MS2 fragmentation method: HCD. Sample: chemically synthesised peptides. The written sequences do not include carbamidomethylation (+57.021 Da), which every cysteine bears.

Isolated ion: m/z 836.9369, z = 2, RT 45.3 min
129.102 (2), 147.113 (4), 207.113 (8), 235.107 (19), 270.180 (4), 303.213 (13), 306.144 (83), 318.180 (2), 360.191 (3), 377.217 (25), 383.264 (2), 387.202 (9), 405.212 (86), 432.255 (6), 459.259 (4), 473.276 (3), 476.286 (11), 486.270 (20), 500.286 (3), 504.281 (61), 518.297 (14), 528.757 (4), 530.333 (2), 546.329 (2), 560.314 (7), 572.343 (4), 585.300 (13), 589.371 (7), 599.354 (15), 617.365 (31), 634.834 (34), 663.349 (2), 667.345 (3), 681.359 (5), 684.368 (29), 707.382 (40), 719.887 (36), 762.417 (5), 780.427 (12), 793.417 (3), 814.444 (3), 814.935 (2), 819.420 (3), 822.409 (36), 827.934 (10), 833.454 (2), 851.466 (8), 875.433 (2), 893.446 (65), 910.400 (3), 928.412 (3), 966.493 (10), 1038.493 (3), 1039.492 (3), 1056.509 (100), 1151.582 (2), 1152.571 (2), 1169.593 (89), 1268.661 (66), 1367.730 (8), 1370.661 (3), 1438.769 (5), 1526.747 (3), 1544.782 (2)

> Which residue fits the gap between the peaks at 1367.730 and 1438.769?
They sit 71.039 apart, and that matches alanine (A) (residue mass 71.037).

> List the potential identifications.
1) SFAVVLYADFQERK (99%)

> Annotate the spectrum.
- 1056.509: y8
- 1169.593: y9
- 405.212: b4
- 306.144: b3
- 1268.661: y10
- 893.446: y7
- 504.281: b5
- 707.382: y5
- 719.887: y12²⁺
- 822.409: y6
- 634.834: y10²⁺
- 617.365: b6
- 684.368: y11²⁺
- 377.217: a4
- 486.270: b5-H2O
- 235.107: b2
- 599.354: b6-H2O
- 585.300: y9²⁺
- 303.213: y2
- 780.427: b7
- 476.286: a5
- 966.493: b9
- 827.934: prec-H2O²⁺
- 387.202: b4-H2O
- 207.113: a2
- 1367.730: y11
- 851.466: b8
- 560.314: y4
- 589.371: a6
- 432.255: y3
- 1438.769: y12
- 762.417: b7-H2O
- 270.180: int(AVV)
- 147.113: y1
- 528.757: y8²⁺
- 1039.492: y8-H2O isotope
- 793.417: y13²⁺
- 1038.493: y8-H2O
- 1370.661: b12
- 129.102: y1-H2O
- 1151.582: y9-H2O
- 833.454: b8-H2O
- 1152.571: y9-NH3
- 318.180: int(FAV)
- 383.264: int(AVVL)
- 875.433: y7-H2O

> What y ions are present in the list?
y1, y2, y3, y4, y5, y6, y7, y8, y9, y10, y11, y12 and y13.

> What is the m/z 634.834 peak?
That peak, m/z 634.834, is y10²⁺: the last 10 residues (VLYADFQERK), charge 2+.